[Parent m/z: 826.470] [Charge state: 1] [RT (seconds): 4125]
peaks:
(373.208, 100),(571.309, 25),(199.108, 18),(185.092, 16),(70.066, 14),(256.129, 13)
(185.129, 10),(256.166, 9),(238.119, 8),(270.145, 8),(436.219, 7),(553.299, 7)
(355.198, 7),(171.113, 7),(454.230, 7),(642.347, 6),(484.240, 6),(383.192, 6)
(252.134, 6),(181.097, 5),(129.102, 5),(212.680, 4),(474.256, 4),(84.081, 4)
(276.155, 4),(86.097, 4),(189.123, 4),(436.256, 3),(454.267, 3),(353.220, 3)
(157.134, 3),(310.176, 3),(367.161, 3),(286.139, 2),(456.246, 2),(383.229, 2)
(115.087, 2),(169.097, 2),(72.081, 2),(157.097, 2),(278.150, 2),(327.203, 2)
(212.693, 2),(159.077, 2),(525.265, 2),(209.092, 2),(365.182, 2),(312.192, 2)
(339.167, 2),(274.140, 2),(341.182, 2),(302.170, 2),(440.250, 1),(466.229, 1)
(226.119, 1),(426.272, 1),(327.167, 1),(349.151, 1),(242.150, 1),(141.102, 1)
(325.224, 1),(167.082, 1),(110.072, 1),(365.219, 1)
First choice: ALAPTPSAV
Estimated confidence: 98%
Molecular formula: C37H63N9O12
Share of listed intensity explained: 83%
Backbone bonds with an ion: 6 of 8
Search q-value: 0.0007
Protein match: Inactive phospholipase C-like protein 2 (PLCL2, Q9UPR0)
Protein's organism: Homo sapiens
Measured neutral mass: 825.463 Da
What each peak is: y2 at 189.123, y3 at 276.155, y4 at 373.208, y5 at 474.256, y6 at 571.309, y7 at 642.347, b2 at 185.129, b3 at 256.166, b4 at 353.220, b5 at 454.267, y2-H2O at 171.113, y4-H2O at 355.198, y5-H2O at 456.246, y6-H2O at 553.299, b5-H2O at 436.256, a2 at 157.134, a4 at 325.224, a5 at 426.272, int AP-CO at 141.102, int PS-CO at 157.097, int SA at 159.077, int PS-H2O at 167.082, int AP at 169.097, int PT-H2O at 181.097, int PS at 185.092, int PT at 199.108, int PSA-H2O at 238.119, int APT-H2O at 252.134, int PSA at 256.129, int APT at 270.145, int TPS at 286.139, int PTPS at 383.192, int LAPT at 383.229, int PTPSA at 454.230, immonium P at 70.066, immonium V at 72.081, immonium L/I at 86.097

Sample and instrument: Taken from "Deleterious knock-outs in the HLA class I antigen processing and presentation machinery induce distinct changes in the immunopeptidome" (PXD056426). The specimen is from Homo sapiens. Experimental condition: strain: HAP1; material: cultured cells; extract: HLA class I immunopeptides (W6/32 immunoprecipitation). Keep in mind that nobody digested this sample with a protease before measuring it. Spectra were recorded on Q Exactive HF using HCD fragmentation.